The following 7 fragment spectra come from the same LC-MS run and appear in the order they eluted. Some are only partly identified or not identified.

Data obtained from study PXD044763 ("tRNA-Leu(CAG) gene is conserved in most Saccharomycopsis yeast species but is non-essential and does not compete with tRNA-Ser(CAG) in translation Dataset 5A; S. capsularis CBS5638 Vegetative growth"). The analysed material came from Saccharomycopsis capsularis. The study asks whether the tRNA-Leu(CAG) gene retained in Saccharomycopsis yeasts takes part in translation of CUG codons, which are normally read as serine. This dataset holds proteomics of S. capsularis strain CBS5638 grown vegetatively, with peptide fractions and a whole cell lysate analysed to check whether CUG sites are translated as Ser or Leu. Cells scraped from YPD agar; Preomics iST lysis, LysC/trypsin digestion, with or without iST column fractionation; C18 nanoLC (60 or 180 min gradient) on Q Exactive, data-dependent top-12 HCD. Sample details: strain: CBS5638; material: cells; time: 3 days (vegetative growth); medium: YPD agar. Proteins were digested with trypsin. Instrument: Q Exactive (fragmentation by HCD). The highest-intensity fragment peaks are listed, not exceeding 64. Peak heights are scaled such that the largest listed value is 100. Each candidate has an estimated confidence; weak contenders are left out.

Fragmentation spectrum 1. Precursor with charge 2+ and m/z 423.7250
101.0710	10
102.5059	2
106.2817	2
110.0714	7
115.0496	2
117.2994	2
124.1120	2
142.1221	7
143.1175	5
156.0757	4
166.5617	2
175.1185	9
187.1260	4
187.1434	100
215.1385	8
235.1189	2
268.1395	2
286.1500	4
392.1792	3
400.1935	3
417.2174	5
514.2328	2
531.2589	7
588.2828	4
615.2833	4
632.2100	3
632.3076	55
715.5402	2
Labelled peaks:
101.0710 → Q immonium
175.1185 → y1
187.1434 → a2
215.1385 → b2
286.1500 → y2-NH3
400.1935 → y3-NH3
417.2174 → y3
514.2328 → y4-NH3
531.2589 → y4
615.2833 → y5-NH3
632.3076 → y5
Proposed peptide: TITNNQR
Confidence: 75%

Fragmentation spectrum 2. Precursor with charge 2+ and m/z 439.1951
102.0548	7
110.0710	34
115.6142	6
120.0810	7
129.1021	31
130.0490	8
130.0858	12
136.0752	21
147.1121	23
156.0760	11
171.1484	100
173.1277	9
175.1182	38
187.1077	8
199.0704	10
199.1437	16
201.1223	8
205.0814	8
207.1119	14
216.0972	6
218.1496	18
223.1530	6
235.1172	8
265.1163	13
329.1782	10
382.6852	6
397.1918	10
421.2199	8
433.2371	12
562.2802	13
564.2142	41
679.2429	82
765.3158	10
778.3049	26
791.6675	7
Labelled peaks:
171.1484 → a2
175.1182 → y1
199.1437 → b2
564.2142 → y4
679.2429 → y5
778.3049 → y6
Proposed peptide: VVDC[+57.0215]NDR
Confidence: 70%

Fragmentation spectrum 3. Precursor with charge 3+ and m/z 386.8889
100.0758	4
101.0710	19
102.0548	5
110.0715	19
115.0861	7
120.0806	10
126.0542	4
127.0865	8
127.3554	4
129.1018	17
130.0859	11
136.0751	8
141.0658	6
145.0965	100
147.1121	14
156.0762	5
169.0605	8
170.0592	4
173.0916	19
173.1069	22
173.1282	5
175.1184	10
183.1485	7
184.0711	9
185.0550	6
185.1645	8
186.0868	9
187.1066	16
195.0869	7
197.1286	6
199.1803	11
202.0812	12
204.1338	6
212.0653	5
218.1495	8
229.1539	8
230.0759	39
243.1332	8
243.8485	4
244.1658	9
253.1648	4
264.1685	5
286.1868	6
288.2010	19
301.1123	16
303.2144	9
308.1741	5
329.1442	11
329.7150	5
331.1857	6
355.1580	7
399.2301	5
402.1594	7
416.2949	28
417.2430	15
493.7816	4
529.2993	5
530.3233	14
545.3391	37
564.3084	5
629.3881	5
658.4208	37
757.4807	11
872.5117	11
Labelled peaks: none made
Proposed peptide: no confident match

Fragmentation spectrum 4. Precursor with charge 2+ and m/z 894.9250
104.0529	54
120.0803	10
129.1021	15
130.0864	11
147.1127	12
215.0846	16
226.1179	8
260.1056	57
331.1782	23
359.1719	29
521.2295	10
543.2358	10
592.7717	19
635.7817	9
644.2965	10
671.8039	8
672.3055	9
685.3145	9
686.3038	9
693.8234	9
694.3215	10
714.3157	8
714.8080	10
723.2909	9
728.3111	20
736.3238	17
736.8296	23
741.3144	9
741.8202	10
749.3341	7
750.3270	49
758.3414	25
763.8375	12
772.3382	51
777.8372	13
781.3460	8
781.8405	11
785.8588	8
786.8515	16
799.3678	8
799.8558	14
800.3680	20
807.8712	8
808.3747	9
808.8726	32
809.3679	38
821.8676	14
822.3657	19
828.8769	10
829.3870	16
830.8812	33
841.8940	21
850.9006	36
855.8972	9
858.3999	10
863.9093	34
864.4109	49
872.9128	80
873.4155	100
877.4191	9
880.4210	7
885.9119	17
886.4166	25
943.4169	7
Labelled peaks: none made
Proposed peptide: no reliable match

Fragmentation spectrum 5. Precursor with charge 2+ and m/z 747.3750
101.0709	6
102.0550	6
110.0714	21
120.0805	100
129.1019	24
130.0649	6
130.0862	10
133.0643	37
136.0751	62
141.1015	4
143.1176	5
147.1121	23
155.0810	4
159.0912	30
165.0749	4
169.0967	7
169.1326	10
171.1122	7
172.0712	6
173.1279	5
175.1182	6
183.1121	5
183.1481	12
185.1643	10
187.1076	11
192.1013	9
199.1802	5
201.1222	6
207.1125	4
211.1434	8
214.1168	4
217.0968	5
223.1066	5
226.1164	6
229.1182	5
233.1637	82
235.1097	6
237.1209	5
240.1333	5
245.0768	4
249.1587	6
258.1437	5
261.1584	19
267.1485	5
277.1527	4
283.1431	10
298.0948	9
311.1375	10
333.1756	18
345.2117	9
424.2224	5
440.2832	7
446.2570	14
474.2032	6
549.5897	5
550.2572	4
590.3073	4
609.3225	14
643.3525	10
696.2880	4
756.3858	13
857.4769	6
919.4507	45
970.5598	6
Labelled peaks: none made
Proposed peptide: no reliable match

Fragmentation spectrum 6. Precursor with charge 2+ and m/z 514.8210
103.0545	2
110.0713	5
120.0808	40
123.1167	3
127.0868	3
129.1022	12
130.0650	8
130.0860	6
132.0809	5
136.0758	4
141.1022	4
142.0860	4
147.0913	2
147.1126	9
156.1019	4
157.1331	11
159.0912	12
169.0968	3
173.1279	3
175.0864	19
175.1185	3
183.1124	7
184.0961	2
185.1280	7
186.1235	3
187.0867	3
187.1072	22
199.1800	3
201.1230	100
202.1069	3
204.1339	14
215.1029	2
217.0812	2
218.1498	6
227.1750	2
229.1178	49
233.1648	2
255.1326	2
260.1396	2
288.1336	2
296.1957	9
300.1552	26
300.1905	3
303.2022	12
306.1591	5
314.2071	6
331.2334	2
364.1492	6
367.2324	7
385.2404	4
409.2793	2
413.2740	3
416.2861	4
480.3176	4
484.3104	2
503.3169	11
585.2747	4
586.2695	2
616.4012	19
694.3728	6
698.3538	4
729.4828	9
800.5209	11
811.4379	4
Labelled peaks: none made
Proposed peptide: no reliable match

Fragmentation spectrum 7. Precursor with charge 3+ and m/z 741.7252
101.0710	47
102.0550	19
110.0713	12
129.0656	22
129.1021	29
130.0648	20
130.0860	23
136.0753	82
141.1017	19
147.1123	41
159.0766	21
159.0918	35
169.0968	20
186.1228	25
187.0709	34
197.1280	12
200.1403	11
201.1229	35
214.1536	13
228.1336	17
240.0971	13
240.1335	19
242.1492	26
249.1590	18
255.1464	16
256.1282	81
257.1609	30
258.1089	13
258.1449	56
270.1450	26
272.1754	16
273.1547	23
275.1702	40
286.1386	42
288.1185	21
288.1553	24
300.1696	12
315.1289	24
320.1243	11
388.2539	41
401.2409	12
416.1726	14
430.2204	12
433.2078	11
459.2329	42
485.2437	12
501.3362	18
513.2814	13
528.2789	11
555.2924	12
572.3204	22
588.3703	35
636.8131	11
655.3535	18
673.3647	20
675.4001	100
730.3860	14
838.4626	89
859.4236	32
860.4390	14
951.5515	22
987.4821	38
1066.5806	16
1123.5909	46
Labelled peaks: none made
Proposed peptide: no confident match